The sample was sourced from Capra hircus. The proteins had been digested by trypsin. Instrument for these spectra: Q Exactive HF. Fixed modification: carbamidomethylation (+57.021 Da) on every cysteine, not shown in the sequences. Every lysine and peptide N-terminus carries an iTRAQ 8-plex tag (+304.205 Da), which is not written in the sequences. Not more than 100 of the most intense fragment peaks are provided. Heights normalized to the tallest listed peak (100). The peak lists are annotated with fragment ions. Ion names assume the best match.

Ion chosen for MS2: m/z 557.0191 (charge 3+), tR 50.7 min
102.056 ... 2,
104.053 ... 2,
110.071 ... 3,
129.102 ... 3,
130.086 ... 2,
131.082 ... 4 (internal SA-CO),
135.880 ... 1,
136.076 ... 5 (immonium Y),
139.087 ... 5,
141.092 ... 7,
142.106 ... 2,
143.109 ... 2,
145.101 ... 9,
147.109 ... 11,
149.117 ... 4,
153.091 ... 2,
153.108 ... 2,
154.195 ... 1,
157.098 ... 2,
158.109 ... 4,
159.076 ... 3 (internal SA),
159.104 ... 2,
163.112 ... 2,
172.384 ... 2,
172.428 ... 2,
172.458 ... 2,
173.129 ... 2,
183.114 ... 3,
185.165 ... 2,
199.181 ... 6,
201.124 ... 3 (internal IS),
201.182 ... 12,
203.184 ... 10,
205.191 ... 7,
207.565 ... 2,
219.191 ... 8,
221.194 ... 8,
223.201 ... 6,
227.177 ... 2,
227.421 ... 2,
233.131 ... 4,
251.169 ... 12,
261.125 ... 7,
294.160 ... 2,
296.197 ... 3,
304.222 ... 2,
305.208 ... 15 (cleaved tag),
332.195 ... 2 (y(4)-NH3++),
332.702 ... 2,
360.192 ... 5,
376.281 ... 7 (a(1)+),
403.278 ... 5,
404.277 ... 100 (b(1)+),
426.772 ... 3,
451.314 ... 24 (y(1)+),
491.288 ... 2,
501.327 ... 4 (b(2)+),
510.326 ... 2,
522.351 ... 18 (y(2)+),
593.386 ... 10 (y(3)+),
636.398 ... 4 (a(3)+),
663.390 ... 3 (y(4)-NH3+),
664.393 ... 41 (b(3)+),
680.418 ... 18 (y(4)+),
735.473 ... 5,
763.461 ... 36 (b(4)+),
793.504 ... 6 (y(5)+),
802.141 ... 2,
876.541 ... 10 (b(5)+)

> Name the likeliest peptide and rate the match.
  VPYVIISAAK | very strong

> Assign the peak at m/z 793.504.
That peak, m/z 793.504, is y(5)+: the last 5 residues (ISAAK), charge 1+.